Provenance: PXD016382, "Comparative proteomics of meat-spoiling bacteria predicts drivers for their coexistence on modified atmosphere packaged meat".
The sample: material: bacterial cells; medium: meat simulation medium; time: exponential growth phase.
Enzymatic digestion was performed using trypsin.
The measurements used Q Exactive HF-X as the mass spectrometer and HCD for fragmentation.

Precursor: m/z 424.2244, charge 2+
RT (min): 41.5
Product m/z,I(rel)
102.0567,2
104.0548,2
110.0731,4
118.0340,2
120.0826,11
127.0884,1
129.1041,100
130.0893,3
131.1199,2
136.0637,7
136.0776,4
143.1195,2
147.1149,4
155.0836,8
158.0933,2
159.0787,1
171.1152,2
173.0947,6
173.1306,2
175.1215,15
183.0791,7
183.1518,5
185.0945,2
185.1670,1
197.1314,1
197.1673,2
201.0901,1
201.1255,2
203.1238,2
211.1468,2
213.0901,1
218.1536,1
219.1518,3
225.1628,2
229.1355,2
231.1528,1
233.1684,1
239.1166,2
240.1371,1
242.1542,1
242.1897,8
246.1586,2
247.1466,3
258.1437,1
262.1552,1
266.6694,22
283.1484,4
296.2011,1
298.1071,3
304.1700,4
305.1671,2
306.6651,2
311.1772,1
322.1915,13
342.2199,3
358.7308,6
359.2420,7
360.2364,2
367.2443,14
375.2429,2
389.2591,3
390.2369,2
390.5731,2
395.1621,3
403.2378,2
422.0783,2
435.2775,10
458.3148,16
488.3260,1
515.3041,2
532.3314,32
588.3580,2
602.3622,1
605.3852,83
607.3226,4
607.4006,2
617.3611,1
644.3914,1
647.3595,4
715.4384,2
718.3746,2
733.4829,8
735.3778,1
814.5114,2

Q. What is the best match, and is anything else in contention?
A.
* EADPLFR (prob. 0.99)

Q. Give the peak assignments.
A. 175.1215 [y(1)], 322.1915 [y(2)], 435.2775 [y(3)], 532.3314 [y(4)], 266.6694 [y(4)²⁺], 647.3595 [y(5)], 201.0901 [b(2)], 158.0933 [y(1)-NH3], 305.1671 [y(2)-NH3], 515.3041 [y(4)-NH3], 183.0791 [b(2)-H2O], 298.1071 [b(3)-H2O], 395.1621 [b(4)-H2O], 102.0567 [a(1)], 173.0947 [a(2)], 120.0826 [immonium F]
Looks chimeric with: IKFVLAR [z=2] - 242.1897 [b(2)], 246.1586 [y(2)], 359.2420 [y(3)], 389.2591 [b(3)], 458.3148 [y(4)], 488.3260 [b(4)], 605.3852 [y(5)], 733.4829 [y(6)]